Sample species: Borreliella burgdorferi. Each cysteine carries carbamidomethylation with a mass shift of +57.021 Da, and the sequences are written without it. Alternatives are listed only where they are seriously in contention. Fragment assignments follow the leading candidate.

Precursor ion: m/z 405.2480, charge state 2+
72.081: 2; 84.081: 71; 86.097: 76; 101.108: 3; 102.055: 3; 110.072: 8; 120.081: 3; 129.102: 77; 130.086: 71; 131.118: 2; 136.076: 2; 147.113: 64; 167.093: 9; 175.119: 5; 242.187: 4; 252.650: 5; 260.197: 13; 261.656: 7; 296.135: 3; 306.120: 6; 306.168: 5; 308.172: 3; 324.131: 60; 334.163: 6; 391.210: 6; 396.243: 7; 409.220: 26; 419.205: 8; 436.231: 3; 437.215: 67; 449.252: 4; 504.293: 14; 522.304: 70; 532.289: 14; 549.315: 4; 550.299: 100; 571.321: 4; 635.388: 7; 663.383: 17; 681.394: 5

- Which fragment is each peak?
  147.113 y1, 260.197 y2, 437.215 b4, 550.299 b5, 663.383 b6, 129.102 y1-H2O, 130.086 y1-NH3, 242.187 y2-H2O, 419.205 b4-H2O, 532.289 b5-H2O, 409.220 a4, 522.304 a5, 635.388 a6, 396.243 prec-H2O 2+, 84.081 imm. K-NH3, 86.097 imm. L/I, 101.108 imm. K, 110.072 imm. H

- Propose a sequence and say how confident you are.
  HIAN(+0.98)LIK, probability 0.98